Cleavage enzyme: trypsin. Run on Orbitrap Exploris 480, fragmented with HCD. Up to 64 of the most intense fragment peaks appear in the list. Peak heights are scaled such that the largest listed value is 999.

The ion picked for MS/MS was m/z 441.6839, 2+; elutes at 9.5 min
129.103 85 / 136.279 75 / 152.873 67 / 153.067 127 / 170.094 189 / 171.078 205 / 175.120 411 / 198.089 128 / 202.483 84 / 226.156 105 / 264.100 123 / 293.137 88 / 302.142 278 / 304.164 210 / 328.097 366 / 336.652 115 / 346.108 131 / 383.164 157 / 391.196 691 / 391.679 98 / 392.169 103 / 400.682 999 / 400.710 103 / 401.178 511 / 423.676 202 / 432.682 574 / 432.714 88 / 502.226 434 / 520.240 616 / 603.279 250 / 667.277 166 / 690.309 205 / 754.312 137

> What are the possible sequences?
{"QSM[+15.9949]ESER": "firm, 99%"}

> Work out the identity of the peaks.
175.120 y1+, 304.164 y2+, 391.196 y3+, 520.240 y4+, 667.277 y5+, 754.312 y6+, 502.226 y4-H2O+, 603.279 y5-CH4SO+, 690.309 y6-CH4SO+, 198.089 b2-H2O+, 346.108 b3-NH3+, 432.682 precursor-H2O++

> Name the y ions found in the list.
y1, y2, y3, y4, y5 and y6.

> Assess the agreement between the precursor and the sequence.
Theory gives m/z 441.6847; the error is then -1.9 ppm.

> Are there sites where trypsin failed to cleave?
Zero missed sites.

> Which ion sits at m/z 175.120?
That's y1+ at m/z 175.120, in other words the last residue (R), charge 1+.